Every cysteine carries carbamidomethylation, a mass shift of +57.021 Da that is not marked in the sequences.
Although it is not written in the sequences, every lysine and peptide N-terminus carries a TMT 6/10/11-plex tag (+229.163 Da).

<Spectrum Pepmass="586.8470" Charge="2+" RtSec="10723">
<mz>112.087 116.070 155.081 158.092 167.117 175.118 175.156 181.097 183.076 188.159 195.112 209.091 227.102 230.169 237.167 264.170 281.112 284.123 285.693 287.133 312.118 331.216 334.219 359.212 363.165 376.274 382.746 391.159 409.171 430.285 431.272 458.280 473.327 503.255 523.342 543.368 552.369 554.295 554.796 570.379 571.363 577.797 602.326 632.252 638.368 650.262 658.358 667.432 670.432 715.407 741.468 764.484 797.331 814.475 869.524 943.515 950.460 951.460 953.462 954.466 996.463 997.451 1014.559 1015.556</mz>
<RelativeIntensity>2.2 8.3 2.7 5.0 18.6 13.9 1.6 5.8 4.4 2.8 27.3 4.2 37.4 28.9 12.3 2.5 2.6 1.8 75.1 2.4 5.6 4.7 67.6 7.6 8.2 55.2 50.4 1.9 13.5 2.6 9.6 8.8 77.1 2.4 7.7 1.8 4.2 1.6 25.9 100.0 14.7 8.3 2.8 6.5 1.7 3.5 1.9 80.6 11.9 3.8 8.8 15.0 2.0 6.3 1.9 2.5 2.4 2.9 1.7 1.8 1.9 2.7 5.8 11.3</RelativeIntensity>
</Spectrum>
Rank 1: EVLVAQER [0.90]
Modifications: only the fixed ones | Formula: C48[13C]4H90N13[15N]O16 | Calculated monoisotopic mass: 1171.6764 Da | Precursor mass error: +2.6 ppm | Bonds covered: 7 of 7 | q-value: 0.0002 | Protein match: Calx-beta domain-containing protein (CHLRE_11g479600v5, A0A2K3D8M1) | Location: 396-403 | Protein's organism: Chlamydomonas reinhardtii | Measured neutral mass: 1171.679 Da | Residues the ladder does not order: none
Labelled peaks: 112.09: imm R-NH3, 158.09: y1-NH3, 175.12: y1, 230.17: whole tag, 287.13: y2-NH3, 331.22: a1, 359.21: b1, 430.29: a2, 458.28: b2, 503.26: y4, 543.37: a3, 571.36: b3, 602.33: y5, 670.43: b4, 715.41: y6, 741.47: b5, 814.48: y7, 869.52: b6

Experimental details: Sampled organism(s): Chlamydomonas reinhardtii. Conditions of this sample: method: TMT 6-plex, Q Exactive Plus. For digestion, trypsin was used. Fragmentation = HCD.